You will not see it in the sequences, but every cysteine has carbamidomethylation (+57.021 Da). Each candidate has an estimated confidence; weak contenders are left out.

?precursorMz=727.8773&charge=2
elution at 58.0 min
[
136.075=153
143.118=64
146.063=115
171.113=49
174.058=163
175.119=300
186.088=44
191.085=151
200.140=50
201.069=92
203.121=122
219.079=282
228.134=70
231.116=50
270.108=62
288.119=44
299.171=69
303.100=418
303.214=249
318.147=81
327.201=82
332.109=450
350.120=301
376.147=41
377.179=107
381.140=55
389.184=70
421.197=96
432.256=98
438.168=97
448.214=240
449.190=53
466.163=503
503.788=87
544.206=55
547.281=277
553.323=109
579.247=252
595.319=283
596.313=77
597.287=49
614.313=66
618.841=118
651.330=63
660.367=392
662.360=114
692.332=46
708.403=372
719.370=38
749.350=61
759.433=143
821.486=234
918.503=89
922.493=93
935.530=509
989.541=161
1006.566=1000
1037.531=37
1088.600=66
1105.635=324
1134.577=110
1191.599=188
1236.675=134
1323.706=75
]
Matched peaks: y1 +R = 175.12 | y2 +K = 303.21 | y3 +E = 432.26 | y4 +Y = 595.32 | y5 +L = 708.40 | y6 +L = 821.49 | y7 +N = 935.53 | y8 +A = 1006.57 | y8++ = 503.79 | y9 +V = 1105.64 | y9++ = 553.32 | y10 +M = 1236.68 | y10++ = 618.84 | y11 +S = 1323.71 | y11++ = 662.36 | b2 +MS = 219.08 | b3 +M = 350.12 | b4 +V = 449.19 | y7-NH3 = 918.50 | y8-NH3 = 989.54 | y9-NH3 = 1088.60 | b2-H2O = 201.07 | b3-H2O = 332.11 | a2 = 191.09 | parent-NH3++ = 719.37 | internal VA-CO = 143.12 | internal VA = 171.11 | internal AN = 186.09 | internal NL-CO = 200.14 | internal MV-CO = 203.12 | internal NL = 228.13 | internal MV = 231.12 | internal ANL = 299.17 | internal SMV = 318.15 | internal SMVA = 389.18 | imm. Y = 136.08
Putative peptide: MSMVANLLYEKR
Probability: 99%
Mods: none; Elemental formula: C63H107N17O18S2; Calculated monoisotopic mass: 1453.7421 Da; Bonds covered: 11 of 11; Residues the ladder does not order: none

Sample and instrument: This one is from Homo sapiens. The fragmentation method was HCD.